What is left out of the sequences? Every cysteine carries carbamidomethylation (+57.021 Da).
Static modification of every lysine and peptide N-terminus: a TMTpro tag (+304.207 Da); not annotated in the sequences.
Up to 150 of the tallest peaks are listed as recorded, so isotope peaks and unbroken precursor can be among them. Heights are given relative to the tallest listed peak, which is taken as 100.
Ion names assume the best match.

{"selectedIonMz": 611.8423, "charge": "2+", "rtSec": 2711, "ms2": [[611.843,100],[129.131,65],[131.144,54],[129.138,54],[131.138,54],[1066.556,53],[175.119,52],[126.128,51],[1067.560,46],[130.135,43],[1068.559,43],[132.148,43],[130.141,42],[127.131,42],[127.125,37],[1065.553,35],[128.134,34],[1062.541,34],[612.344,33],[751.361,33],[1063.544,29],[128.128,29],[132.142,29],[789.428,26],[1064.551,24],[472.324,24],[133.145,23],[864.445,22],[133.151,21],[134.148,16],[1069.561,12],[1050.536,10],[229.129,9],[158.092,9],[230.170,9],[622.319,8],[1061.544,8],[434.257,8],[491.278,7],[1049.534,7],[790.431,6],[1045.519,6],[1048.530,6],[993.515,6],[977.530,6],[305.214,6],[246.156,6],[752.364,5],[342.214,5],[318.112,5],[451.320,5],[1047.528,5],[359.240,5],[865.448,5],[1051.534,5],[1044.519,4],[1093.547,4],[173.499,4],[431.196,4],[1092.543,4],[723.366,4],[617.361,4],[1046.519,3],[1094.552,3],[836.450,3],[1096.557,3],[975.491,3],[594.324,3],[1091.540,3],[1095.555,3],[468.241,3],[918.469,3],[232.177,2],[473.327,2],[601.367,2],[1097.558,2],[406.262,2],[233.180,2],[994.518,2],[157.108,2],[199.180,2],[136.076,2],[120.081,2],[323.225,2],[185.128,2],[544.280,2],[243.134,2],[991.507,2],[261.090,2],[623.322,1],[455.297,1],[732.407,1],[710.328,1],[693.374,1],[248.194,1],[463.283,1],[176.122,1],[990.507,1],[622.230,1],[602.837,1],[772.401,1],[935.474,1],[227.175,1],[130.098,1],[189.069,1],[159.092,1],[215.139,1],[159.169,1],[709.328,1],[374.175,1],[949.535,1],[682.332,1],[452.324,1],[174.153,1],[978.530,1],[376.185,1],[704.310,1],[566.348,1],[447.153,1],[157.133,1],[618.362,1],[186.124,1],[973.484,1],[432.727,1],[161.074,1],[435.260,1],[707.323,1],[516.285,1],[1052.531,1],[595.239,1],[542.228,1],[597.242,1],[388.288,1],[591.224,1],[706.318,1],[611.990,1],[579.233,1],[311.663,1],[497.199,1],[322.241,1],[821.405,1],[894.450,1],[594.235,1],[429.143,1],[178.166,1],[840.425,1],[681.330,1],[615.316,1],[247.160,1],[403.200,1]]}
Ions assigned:
- 611.84: p^2+
- 129.13: tag reporter
- 131.14: tag reporter
- 129.14: tag reporter
- 131.14: tag reporter
- 175.12: y1
- 126.13: tag reporter
- 130.14: tag reporter
- 132.15: tag reporter
- 130.14: tag reporter
- 127.13: tag reporter
- 127.13: tag reporter
- 128.13: tag reporter
- 612.34: p^2+ 13C
- 751.36: b4
- 128.13: tag reporter
- 132.14: tag reporter
- 789.43: y7
- 472.32: y4
- 133.15: tag reporter
- 864.45: b5
- 133.15: tag reporter
- 134.15: tag reporter
- 229.13: y2-NH3
- 158.09: y1-NH3
- 622.32: b3
- 434.26: b1
- 491.28: b2
- 790.43: y7 13C
- 977.53: b6
- 305.21: cleaved tag
- 246.16: y2
- 752.36: b4 13C
- 342.21: y3-NH3
- 318.11: internal GME
- 359.24: y3
- 865.45: b5 13C
- 431.20: internal GMEL
- 723.37: a4
- 836.45: a5
- 594.32: a3
- 473.33: y4 13C
- 601.37: y5
- 406.26: a1
- 157.11: y1-H2O
- 199.18: internal LL-CO
- 185.13: internal LA
- 243.13: internal EL
- 261.09: internal ME
- 623.32: b3 13C
- 455.30: y4-NH3
- 732.41: y6
- 463.28: a2
- 176.12: y1 13C
- 602.84: p-H2O^2+
- 772.40: y7-NH3
- 227.18: internal LL
- 189.07: internal GM
- 215.14: internal EL-CO
- 374.18: internal MEL
- 949.54: a6
- 978.53: b6 13C
- 157.13: internal LA-CO
- 161.07: internal GM-CO
- 435.26: b1 13C
- 247.16: y2 13C
Best candidate: EGMELLAR
Est. probability: 99%
Modifications: only the fixed ones
Bond coverage: 7 of 7
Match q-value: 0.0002
Neutral mass: 1221.670 Da

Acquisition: The sample material stems from Rattus norvegicus. Conditions of this sample: material: whole brain. The proteins had been digested by trypsin. The instrument in this experiment was Orbitrap Fusion; ions were fragmented by HCD.